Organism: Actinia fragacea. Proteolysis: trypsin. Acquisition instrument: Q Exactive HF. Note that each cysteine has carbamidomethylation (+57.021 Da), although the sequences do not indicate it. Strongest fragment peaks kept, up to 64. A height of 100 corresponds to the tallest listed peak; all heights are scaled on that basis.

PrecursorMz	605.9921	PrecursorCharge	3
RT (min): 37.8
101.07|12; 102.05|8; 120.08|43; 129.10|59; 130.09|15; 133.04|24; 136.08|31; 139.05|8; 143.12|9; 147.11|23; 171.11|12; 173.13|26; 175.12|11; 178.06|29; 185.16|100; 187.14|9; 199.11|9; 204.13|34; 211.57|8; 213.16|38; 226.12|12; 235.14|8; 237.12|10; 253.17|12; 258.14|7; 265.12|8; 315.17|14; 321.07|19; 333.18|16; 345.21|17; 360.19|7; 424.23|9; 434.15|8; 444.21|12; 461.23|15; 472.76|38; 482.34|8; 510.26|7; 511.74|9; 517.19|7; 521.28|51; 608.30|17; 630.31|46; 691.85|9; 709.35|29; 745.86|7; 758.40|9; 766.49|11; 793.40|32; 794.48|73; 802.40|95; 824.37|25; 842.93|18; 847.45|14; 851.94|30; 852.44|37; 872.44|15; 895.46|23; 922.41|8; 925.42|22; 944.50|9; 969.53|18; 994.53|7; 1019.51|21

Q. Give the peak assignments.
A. 147.11 is y1, 204.13 is y2, 333.18 is y3, 461.23 is y4, 608.30 is y5, 709.35 is y6, 824.37 is y7, 925.42 is y8, 511.74 is y9^2, 745.86 is y14^2, 802.40 is y15^2, 851.94 is y16^2, 213.16 is b2, 482.34 is b4, 794.48 is b8, 129.10 is y1-H2O, 130.09 is y1-NH3, 315.17 is y3-H2O, 444.21 is y4-NH3, 793.40 is y15-H2O^2, 842.93 is y16-H2O^2, 185.16 is a2, 766.49 is a8, 171.11 is internal-PT-CO, 199.11 is internal-PT, 101.07 is imm. Q, 102.05 is imm. E, 120.08 is imm. F, 852.44 is y16^2 isotope

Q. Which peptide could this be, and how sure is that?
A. IVLRPTGGPTDTFQEGK - secure
Probably co-isolated: CCLTYVFNKPQEEK, 3+, precursor 605.95. Ions: 321.07 is b2, 434.15 is b3, 630.31 is y5, 758.40 is y6, 872.44 is y7, 1019.51 is y8